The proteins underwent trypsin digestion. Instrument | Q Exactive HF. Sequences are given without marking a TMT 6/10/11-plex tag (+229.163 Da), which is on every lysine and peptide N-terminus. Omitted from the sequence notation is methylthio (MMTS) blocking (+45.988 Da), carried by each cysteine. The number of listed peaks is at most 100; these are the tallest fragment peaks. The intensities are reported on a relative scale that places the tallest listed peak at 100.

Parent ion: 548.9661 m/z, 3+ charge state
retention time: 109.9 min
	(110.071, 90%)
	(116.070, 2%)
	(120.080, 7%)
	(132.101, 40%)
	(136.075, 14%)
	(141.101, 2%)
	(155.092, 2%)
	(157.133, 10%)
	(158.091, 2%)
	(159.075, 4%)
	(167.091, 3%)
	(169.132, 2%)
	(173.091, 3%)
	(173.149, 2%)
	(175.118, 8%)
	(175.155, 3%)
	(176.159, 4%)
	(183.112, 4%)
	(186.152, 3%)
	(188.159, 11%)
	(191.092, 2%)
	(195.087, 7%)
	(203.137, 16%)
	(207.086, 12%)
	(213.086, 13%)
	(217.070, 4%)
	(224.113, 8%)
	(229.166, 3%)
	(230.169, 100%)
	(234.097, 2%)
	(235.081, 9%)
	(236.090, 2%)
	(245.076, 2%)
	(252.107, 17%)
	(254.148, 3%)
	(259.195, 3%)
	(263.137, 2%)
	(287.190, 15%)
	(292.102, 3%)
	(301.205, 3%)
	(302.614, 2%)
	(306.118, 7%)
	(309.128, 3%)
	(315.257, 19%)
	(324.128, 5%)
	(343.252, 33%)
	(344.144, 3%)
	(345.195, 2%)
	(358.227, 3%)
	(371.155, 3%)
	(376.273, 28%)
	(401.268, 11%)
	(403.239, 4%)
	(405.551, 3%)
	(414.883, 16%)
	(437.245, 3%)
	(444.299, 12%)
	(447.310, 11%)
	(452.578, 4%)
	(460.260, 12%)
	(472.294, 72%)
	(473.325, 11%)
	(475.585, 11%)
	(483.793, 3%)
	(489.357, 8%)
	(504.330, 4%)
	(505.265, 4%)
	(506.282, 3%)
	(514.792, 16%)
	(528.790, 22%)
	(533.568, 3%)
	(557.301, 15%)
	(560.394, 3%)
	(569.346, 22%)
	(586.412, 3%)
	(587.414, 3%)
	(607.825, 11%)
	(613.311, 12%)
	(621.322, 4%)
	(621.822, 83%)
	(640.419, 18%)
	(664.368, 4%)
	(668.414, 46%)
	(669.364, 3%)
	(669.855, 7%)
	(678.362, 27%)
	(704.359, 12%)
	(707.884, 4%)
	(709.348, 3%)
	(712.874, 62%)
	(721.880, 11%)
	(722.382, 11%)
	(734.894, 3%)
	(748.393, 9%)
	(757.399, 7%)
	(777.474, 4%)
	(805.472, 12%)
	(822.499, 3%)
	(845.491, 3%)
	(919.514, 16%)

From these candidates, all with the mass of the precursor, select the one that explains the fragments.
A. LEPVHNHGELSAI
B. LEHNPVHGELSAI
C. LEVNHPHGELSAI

A

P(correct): 0.99
Annotation:
imm(H)	110.071
y1	132.101
internal SA	159.075
internal HG-CO	167.091
internal HG	195.087
y2	203.137
internal HN-CO	224.113
intact tag	230.169
internal HN	252.107
internal HGE-H2O	306.118
internal NHG	309.128
a1	315.257
internal HGE	324.128
b1	343.252
b5 2+	403.239
a2	444.299
b6 2+	460.260
b2	472.294
b7 2+	528.790
b8 2+	557.301
b3	569.346
b9-NH3 2+	613.311
b9 2+	621.822
a4	640.419
b4	668.414
b10-H2O 2+	669.364
b10-NH3 2+	669.855
b10 2+	678.362
b11-H2O 2+	712.874
b11 2+	721.880
b11 2+ M+1	722.382
b12-H2O 2+	748.393
b12 2+	757.399
a5	777.474
b5	805.472
b6	919.514